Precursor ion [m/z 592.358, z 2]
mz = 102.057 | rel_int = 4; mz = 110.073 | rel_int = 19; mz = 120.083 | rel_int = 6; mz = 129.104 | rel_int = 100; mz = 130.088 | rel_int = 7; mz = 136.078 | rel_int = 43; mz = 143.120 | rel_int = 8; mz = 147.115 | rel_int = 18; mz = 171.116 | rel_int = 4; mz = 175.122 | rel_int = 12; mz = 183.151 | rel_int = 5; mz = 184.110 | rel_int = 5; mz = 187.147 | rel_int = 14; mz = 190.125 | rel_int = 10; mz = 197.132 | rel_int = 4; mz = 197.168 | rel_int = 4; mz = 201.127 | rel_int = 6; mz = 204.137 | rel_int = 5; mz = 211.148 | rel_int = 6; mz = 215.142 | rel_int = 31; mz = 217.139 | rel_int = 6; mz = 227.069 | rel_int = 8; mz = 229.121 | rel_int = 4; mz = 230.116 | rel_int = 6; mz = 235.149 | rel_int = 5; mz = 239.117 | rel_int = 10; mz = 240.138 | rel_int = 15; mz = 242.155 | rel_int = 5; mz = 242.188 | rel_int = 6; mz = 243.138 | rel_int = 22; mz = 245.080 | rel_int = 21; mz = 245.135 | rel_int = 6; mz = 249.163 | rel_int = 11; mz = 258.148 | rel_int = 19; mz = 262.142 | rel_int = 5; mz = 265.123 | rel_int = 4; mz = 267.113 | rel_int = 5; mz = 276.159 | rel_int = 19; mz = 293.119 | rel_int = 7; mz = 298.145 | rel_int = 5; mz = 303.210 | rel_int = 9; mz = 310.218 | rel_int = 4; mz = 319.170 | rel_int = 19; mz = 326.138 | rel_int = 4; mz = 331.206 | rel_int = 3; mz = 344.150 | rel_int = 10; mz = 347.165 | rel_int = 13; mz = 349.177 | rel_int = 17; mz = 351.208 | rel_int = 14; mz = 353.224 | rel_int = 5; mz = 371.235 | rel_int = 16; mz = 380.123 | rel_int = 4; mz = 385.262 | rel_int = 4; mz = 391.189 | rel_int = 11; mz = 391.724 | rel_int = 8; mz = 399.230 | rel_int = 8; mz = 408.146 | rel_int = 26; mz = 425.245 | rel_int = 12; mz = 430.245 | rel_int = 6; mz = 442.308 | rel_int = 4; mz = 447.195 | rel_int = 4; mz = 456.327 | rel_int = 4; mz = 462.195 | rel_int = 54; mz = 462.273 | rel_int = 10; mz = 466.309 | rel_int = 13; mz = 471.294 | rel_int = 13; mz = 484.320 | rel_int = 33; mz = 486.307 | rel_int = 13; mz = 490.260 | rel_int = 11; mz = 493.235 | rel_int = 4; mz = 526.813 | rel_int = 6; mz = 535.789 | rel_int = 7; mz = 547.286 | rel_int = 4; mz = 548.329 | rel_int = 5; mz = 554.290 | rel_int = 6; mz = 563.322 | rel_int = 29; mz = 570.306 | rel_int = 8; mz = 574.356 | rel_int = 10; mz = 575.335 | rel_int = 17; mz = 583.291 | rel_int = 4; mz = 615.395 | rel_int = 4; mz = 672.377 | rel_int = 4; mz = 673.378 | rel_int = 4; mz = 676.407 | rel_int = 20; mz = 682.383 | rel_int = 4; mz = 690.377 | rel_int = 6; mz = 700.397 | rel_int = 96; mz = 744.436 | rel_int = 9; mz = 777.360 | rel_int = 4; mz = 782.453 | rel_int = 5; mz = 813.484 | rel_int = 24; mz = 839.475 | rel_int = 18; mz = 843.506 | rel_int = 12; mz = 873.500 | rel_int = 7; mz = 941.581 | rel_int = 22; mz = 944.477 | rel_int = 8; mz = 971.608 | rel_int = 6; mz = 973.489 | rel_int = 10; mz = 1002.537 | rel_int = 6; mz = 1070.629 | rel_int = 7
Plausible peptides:
  IEKLPIVDEK, probability 99%
Chemical formula: C54H94N12O17 | Calculated monoisotopic mass: 1182.6860 Da | Share of listed intensity explained: 42% | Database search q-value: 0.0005 | Source protein: Inosine-5'-monophosphate dehydrogenase (guaB, A0A2R8A4L3) | Location: 185-194 | Taxon: Carnobacterium divergens | Measured neutral mass: 1182.701 Da | Residues the ladder does not order: P5-I6
Annotation:
129.104: y1-18
700.397: y6
484.320: b4
215.142: a2
813.484: y7
941.581: y8
243.138: b2
258.148: y2-18
276.159: y2
147.115: y1
371.235: b3
466.309: b4-18
471.294: y8^2+
425.245: internal PIVD
490.260: y4
391.189: y3
344.150: internal VDE
130.088: y1-17
1070.629: y9
554.290: internal PIVDE
526.813: y9-18^2+
353.224: b3-18
102.057: Imm-E
326.138: internal VDE-18
310.218: internal PIV
682.383: y6-18
456.327: a4

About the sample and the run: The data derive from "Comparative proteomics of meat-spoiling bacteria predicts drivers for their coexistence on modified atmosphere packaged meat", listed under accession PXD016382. The sample: material: bacterial cells; medium: meat simulation medium; time: exponential growth phase. Enzyme used for proteolysis: trypsin. Mass spectrometer: Q Exactive HF-X. Fragmentation method: HCD.